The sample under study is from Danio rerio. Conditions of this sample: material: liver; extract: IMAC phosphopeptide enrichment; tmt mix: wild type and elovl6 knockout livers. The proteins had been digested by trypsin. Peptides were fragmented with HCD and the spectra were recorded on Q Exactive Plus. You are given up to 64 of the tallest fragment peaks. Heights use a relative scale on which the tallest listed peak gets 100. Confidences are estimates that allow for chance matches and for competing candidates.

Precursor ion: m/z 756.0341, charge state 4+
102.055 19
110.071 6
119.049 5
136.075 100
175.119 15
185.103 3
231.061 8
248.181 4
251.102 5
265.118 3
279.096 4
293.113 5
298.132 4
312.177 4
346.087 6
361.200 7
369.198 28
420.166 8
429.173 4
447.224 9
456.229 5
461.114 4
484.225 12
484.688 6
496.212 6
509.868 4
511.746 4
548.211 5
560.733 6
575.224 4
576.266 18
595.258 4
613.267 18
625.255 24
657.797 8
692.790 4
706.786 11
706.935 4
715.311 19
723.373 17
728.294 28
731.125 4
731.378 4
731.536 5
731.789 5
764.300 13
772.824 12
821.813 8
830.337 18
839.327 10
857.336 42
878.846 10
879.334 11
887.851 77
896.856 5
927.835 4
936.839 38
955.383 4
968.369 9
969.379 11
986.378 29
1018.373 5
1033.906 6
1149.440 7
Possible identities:
* [+229.1629]-ERHS[+79.9663]GDEEYDDDDYEEDEDGHR	99%
Elemental formula: C115[13C]4H167N33[15N]O57P; Monoisotopic mass: 3020.1056 Da; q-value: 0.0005; From protein: Nipped-B-like protein A (nipbla, F5HSE3); Protein positions: 2051-2072; Neutral mass: 3020.107 Da
Labelled peaks:
  175.119 y1
  312.177 y2
  369.198 y3
  185.103 y3²⁺
  484.225 y4
  613.267 y5
  728.294 y6
  857.336 y7
  429.173 y7²⁺
  986.378 y8
  1149.440 y9
  575.224 y9²⁺
  496.212 b6²⁺
  560.733 b7²⁺
  625.255 b8²⁺
  706.786 b9²⁺
  764.300 b10²⁺
  509.868 b10³⁺
  821.813 b11²⁺
  548.211 b11³⁺
  879.334 b12²⁺
  936.839 b13²⁺
  1018.373 b14²⁺
  595.258 y5-H2O
  298.132 y5-H2O²⁺
  839.327 y7-H2O
  420.166 y7-H2O²⁺
  968.369 y8-H2O
  484.688 y8-H2O²⁺
  361.200 b4-H3PO4²⁺
  447.224 b6-H3PO4²⁺
  511.746 b7-H3PO4²⁺
  576.266 b8-H3PO4²⁺
  657.797 b9-H3PO4²⁺
  715.311 b10-H3PO4²⁺
  772.824 b11-H3PO4²⁺
  830.337 b12-H3PO4²⁺
  887.851 b13-H3PO4²⁺
  927.835 b13-H2O²⁺
  969.379 b14-H3PO4²⁺
  1033.906 b15-H3PO4²⁺
  731.536 precursor-H3PO4⁴⁺
  231.061 int(DD)
  251.102 int(YD-CO)
  265.118 int(EY-CO)
  279.096 int(YD)
  293.113 int(EY)
  346.087 int(DDD)
  461.114 int(DDDD)
  102.055 imm E
  110.071 imm H
  136.075 imm Y
  731.789 precursor-H3PO4⁴⁺ M+1